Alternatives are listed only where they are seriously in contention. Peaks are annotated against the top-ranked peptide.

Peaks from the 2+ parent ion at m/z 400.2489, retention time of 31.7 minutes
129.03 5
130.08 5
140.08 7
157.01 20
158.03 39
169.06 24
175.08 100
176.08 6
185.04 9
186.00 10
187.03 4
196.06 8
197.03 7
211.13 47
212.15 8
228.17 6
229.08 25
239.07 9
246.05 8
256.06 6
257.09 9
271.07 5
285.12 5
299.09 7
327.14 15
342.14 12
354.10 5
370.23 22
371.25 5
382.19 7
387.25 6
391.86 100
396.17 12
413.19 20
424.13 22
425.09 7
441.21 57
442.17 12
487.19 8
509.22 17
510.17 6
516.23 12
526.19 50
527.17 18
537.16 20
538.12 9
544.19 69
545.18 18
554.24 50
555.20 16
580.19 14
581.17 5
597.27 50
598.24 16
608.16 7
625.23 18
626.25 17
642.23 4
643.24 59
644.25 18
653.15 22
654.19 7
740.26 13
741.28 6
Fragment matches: 175.08 y1, 246.05 y2, 487.19 y5, 544.19 y6, 643.24 y7, 256.06 b2, 370.23 b4, 441.21 b5, 554.24 b6, 625.23 b7, 157.01 y1-H2O, 229.08 y2-NH3, 239.07 b2-NH3, 424.13 b5-NH3, 537.16 b6-NH3, 608.16 b7-NH3, 129.03 a1, 285.12 a3, 342.14 y3-NH3 or a4, 413.19 y4-NH3 or a5, 371.25 b4 isotope, 425.09 b5-NH3 isotope, 442.17 b5 isotope, 538.12 b6-NH3 isotope, 545.18 y6 isotope, 555.20 b6 isotope, 644.25 y7 isotope
ID: RVGGALAR
Assignment confidence: tentative, 55%
Other candidates: RVANIAR - tentative, 45%

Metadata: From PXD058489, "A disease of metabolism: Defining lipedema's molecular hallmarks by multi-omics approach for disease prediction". The specimen is from Homo sapiens. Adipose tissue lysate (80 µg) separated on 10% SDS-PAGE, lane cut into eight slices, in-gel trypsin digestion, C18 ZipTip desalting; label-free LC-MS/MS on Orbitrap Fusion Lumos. Conditions of this sample: run type: fraction series; material: subcutaneous adipose tissue; fraction: gel slice 1. Digestion of the proteins employed trypsin. Instrument of acquisition: Orbitrap Fusion Lumos. Fragments were measured at unit resolution, so match them within 0.5 m/z.